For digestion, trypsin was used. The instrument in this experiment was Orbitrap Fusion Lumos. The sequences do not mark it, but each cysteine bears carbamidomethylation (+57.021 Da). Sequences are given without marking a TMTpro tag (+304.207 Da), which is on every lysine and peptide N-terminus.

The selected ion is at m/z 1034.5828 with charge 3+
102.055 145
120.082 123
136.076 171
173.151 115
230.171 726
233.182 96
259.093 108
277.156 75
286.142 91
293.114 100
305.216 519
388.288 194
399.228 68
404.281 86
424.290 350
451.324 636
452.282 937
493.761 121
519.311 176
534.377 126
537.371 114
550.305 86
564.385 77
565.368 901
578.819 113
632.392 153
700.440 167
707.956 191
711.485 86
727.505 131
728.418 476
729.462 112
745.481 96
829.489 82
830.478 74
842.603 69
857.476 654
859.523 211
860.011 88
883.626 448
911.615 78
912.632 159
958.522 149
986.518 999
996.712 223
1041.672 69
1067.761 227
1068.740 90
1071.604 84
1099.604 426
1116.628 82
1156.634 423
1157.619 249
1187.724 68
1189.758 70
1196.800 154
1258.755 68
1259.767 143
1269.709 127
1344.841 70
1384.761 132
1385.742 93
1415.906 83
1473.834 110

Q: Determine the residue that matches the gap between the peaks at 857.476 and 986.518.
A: The step is 129.042; glutamate (E) has residue mass 129.043 and matches it.

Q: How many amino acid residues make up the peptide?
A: The peptide is 19 residues long.

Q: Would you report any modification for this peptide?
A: No modification to report.

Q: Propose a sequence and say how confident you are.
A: FLYEELGLDSTDAFEALKK [0.99]

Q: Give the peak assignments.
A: 451.324 y1, 883.626 y2, 996.712 y3, 534.377 y4²⁺, 1196.800 y5, 707.956 y7²⁺, 452.282 b1, 565.368 b2, 857.476 b4, 986.518 b5, 1099.604 b6, 1156.634 b7, 1269.709 b8, 424.290 a1, 537.371 a2, 700.440 a3, 958.522 a5, 1071.604 a6, 259.093 internal-EE, 277.156 internal-LY, 286.142 internal-GLD, 293.114 internal-YE, 399.228 internal-LGLD, 102.055 immonium E, 120.082 immonium F, 136.076 immonium Y, 305.216 tag ion
Likely co-fragmented peptide: VDLLNQEIEFLK, 2+, precursor 1035.12. Ions: 519.311 b2, 632.392 b3, 745.481 b4, 859.523 b5, 1116.628 b7